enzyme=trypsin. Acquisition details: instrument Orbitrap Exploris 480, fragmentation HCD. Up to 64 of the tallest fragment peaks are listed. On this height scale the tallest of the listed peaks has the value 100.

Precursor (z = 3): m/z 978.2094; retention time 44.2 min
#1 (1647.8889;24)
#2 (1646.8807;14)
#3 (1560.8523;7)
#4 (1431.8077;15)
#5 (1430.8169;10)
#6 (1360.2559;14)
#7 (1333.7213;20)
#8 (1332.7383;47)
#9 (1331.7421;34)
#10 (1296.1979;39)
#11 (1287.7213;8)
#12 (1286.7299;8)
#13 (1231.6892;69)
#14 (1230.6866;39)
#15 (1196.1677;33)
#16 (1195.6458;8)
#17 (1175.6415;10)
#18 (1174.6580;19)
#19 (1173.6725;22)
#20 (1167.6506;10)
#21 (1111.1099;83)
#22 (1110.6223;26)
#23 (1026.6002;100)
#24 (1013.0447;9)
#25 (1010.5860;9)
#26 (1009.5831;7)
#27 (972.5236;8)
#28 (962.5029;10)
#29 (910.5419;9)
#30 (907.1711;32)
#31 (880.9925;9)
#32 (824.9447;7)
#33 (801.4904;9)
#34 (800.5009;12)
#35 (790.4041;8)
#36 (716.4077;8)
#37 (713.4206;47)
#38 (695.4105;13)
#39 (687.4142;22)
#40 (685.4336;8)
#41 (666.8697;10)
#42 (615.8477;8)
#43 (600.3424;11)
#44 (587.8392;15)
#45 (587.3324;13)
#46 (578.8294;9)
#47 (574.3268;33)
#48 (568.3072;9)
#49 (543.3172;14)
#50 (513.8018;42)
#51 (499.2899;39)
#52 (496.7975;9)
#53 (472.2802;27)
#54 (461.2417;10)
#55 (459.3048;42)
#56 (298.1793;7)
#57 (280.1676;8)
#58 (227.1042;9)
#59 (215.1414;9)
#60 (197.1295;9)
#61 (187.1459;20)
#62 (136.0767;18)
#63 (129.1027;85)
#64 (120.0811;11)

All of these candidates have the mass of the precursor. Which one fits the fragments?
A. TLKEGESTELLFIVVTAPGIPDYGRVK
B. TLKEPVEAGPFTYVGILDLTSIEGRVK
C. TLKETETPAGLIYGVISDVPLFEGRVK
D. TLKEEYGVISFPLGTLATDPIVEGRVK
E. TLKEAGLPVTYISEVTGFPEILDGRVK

The answer is E. Matched b and y ions per candidate: 5 for A, 5 for B, 3 for C, 5 for D and 21 for E.

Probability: 99%
Labelled peaks: Imm-F 120.0811, y1-H2O+ 129.1027, Imm-Y 136.0767, a2+ 187.1459, b2-H2O+ 197.1295, b2+ 215.1414, PE internal 227.1042, PVT-H2O internal 280.1676, PVT internal 298.1793, y4+ 459.3048, PVTY internal 461.2417, b4+ 472.2802, b10-H2O++ 496.7975, y9++ 513.8018, b5+ 543.3172, y5+ 574.3268, y10-NH3++ 578.8294, b11++ 587.3324, b11++ M+1 587.8392, b6+ 600.3424, y11++ 615.8477, y6+ 687.4142, b7-H2O+ 695.4105, b7+ 713.4206, y7+ 800.5009, parent-NH3+++ 972.5236, y9-NH3+ 1009.5831, b10+ 1010.5860, y9+ 1026.6002, b11+ 1173.6725, y22++ 1195.6458, y11+ 1230.6866, b12+ 1286.7299, y12+ 1331.7421, y12+ M+1 1332.7383, y13+ 1430.8169, y15+ 1646.8807, y15+ M+1 1647.8889